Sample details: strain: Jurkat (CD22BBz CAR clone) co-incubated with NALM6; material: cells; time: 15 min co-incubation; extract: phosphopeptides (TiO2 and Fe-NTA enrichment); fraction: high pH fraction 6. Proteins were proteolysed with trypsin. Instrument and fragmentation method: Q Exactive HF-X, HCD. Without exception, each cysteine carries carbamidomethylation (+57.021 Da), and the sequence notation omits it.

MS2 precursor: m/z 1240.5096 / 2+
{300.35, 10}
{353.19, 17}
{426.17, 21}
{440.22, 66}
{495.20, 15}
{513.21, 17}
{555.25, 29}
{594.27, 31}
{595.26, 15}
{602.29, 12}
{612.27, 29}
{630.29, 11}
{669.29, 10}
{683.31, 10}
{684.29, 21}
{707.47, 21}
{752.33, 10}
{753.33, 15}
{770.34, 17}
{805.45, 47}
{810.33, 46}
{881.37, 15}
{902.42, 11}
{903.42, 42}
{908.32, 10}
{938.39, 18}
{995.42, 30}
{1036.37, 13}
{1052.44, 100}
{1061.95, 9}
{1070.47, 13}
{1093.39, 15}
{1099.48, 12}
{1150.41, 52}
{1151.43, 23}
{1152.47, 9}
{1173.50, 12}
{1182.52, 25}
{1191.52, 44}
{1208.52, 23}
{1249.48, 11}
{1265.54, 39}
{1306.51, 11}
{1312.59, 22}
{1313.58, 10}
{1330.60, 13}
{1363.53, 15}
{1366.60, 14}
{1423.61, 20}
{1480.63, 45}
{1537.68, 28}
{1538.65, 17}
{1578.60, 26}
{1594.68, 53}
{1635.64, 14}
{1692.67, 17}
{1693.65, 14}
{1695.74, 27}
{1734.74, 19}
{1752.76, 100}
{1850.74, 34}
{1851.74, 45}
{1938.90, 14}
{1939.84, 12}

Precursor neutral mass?
First m/z − 1.00728, then × 2: 2479.005 Da.

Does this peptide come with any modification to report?
Yes: phosphorylation on S25 and a heavy SILAC label on R31.

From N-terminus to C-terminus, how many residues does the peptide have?
Length: 31 residues.

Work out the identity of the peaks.
353.19 is y3; 440.22 is y4; 555.25 is y5; 684.29 is y6; 908.32 is y8; 1036.37 is y10; 1093.39 is y11; 1150.41 is y12; 1249.48 is y13; 1306.51 is y14; 1363.53 is y15; 1578.60 is y18; 1635.64 is y19; 1692.67 is y20; 1850.74 is y22; 630.29 is b9; 1330.60 is b19; 810.33 is y8-H3PO4; 881.37 is y9-H3PO4; 938.39 is y10-H3PO4; 995.42 is y11-H3PO4; 1052.44 is y12-H3PO4; 1208.52 is y14-H3PO4; 1265.54 is y15-H3PO4; 1366.60 is y16-H3PO4; 1423.61 is y17-H3PO4; 1480.63 is y18-H3PO4; 1537.68 is y19-H3PO4; 1594.68 is y20-H3PO4; 1695.74 is y21-H3PO4; 1752.76 is y22-H3PO4; 1070.47 is y27-H3PO4²⁺; 426.17 is b7-H2O; 513.21 is b8-H2O; 612.27 is b9-H2O; 669.29 is b10-H2O; 770.34 is b11-H2O; 1099.48 is b16-H2O; 1312.59 is b19-H2O; 602.29 is a9; 1191.52 is p-H3PO4²⁺; 1851.74 is y22 iso1

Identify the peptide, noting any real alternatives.
1. GGGAGGSSVGTGGGGTGGVGGGAGS[Phospho]EDSGDR[Label:13C(6)] (very high)

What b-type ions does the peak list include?
b9 and b19.